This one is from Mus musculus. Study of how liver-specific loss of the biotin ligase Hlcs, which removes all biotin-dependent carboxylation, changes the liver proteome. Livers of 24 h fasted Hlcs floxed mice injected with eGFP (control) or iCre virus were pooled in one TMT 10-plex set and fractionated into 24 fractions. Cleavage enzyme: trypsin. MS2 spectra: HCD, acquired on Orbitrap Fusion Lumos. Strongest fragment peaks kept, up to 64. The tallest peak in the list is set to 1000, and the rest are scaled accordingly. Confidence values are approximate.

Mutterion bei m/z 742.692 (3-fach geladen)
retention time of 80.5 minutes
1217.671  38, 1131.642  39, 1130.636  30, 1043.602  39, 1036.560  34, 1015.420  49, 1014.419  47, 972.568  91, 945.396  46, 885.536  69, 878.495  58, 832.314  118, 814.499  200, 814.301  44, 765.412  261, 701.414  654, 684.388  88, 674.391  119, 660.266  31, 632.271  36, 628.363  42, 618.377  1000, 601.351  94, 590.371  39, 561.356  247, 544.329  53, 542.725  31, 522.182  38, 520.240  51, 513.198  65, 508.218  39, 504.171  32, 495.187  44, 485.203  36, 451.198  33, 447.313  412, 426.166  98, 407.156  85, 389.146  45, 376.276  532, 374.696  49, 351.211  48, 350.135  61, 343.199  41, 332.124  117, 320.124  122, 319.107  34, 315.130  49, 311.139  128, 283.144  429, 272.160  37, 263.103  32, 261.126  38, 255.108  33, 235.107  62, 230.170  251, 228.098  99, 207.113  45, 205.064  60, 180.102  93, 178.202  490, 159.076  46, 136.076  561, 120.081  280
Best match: YFDSFGDLSSASAIM(ox)GNAK(tmt)
Confidence in the match: near certain
Mods: oxidation on M15 and a TMT 6/10/11-plex tag on K19 | Molecular formula: C95[13C]4H149N22[15N]O33S | Observed mass: 2225.054 Da
Interpreted peaks: 120.081 is immonium F, 136.076 is immonium Y, 159.076 is int SA, 205.064 is int M(ox)G, 207.113 is int SF-CO, 230.170 is tag ion, 235.107 is int SF, 261.126 is int IM(ox), 263.103 is int FD, 272.160 is int SAI, 283.144 is a2, 311.139 is b2, 319.107 is int M(ox)GN, 320.124 is int FGD, 332.124 is int FDS-H2O, 343.199 is int ASAI, 350.135 is int FDS, 374.696 is y5-NH3^2, 376.276 is y1, 407.156 is int DSFG, 426.166 is b3, 447.313 is y2, 485.203 is a4, 495.187 is b4-H2O, 513.198 is b4, 544.329 is y3-NH3, 561.356 is y3, 601.351 is y4-NH3, 618.377 is y4, 632.271 is a5, 660.266 is b5, 701.414 is y5-CH4SO, 765.412 is y5, 814.301 is b7-H2O, 814.499 is y6-CH4SO, 832.314 is b7, 878.495 is y6, 885.536 is y7-CH4SO, 945.396 is b8, 972.568 is y8-CH4SO, 1014.419 is b9-H2O, 1015.420 is b9-H2O 13C, 1036.560 is y8, 1043.602 is y9-CH4SO, 1130.636 is y10-CH4SO, 1131.642 is y10-CH4SO 13C, 1217.671 is y11-CH4SO